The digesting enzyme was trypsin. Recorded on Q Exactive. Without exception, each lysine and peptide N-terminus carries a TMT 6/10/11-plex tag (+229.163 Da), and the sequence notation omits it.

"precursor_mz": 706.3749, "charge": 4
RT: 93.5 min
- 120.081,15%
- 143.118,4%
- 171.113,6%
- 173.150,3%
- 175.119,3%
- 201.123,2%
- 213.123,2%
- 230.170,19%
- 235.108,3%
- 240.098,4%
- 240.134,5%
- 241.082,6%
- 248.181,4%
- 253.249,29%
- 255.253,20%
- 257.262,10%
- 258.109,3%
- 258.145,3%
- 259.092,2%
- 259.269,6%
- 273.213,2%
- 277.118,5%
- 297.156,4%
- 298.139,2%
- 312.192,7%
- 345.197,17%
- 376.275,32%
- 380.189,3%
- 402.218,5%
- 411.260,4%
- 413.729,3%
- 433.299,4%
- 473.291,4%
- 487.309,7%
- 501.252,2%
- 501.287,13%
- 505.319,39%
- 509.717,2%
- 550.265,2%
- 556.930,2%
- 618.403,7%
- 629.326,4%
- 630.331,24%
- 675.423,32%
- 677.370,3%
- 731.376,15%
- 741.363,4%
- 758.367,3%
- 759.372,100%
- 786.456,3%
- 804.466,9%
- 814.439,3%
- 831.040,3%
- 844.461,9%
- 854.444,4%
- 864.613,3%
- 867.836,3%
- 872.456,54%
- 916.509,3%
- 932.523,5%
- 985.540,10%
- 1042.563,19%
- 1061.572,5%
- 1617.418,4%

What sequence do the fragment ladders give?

The precursor sits at m/z 706.3749 with charge 4+, so the neutral mass is 2821.470 Da.

From the C-terminus, the y series, with water plus one proton (19.018) as its origin:
y1 376.275: +357.257 = K(+229.16)
y2 505.319: +129.044 = E
y3 618.403: +113.084 = L/I
y4 675.423: +57.020 = G
y5 804.466: +129.043 = E
y6 932.523: +128.057 = Q
y7 1061.572: +129.049 = E
From: last y ion; to: whole peptide (MH+); difference: 1760.91 = residues not identified by this step

b-ion series, N-terminus onward, starting at 1.007 (a proton):
b1 345.197: +344.190 = perhaps D, after taking off the terminal +229.16
b2 402.218: +57.021 = G
b3 501.287: +99.069 = V
b4 630.331: +129.044 = E
b5 759.372: +129.041 = E
b6 872.456: +113.084 = L/I
b7 985.540: +113.084 = L/I
b8 1042.563: +57.023 = G

Across the two ladders, b 1042.563 to the complement of y 1061.572: 719.35 = residues not identified by this step

Putting the steps together: (344.190 Da)GVEELLG(719.35 Da)EQEGLEK. This is not a full sequence. I and L are not distinguished.

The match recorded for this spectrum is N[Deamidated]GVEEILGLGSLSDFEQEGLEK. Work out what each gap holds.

[TMT6plex]-N[Deamidated] weighs 344.190, for the gap of 344.190.
LGSLSDF weighs 719.349, for the gap of 719.35.
Peptide mass: 2821.464 Da (calculated).

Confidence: confident
Interpreted peaks:
- 759.372: b5
- 872.456: b6
- 505.319: y2
- 376.275: y1
- 675.423: y4
- 630.331: b4
- 230.170: cleaved tag
- 1042.563: b8
- 345.197: b1
- 731.376: a5
- 120.081: F immonium
- 501.287: b3
- 985.540: b7
- 804.466: y5
- 844.461: a6
- 487.309: y2-H2O
- 618.403: y3
- 241.082: EE-H2O internal
- 171.113: LG internal
- 932.523: y6
- 402.218: b2
- 1061.572: y7
- 277.118: FE internal
- 240.134: LGS-H2O internal
- 143.118: LG-CO internal
- 240.098: EQ-H2O internal
- 854.444: b6-H2O
- 741.363: b5-H2O
- 473.291: a3
- 786.456: y5-H2O
- 258.109: EQ internal
- 258.145: LGS internal
- 201.123: SL internal
- 259.092: EE internal